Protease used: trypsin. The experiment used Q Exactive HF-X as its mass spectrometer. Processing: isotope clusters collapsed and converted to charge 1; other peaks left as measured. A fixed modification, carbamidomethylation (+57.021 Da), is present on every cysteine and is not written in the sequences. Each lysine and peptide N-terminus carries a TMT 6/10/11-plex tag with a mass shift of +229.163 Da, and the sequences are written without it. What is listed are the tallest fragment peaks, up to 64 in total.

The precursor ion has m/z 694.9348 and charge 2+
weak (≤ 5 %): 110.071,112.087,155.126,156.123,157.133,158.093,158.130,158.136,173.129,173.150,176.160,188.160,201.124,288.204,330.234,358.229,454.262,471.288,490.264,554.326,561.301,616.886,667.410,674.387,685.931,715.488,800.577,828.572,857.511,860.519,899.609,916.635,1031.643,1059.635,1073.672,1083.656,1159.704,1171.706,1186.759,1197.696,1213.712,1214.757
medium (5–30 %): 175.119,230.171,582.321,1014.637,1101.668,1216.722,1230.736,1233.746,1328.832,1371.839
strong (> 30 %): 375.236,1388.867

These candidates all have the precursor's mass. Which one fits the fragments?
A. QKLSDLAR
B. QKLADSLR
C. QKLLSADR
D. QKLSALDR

B, sequence QKLADSLR. Matching the b and y ions to the spectrum gives 8 for A, 14 for B, 8 for C and 8 for D.

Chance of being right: 0.99
Fragment matches: 1388.867 is precursor, 375.236 is y3, 1014.637 is b5, 175.119 is y1, 230.171 is intact tag, 1101.668 is b6, 715.488 is b2, 358.229 is b1, 899.609 is b4, 1186.759 is a7, 828.572 is b3, 1031.643 is y7, 685.931 is precursor-H2O(2+), 1214.757 is b7, 158.093 is y1-NH3, 288.204 is y2, 112.087 is imm(R-NH3), 330.234 is a1, 674.387 is y6, 490.264 is y4, 800.577 is a3, 1073.672 is a6, 561.301 is y5, 1083.656 is b6-H2O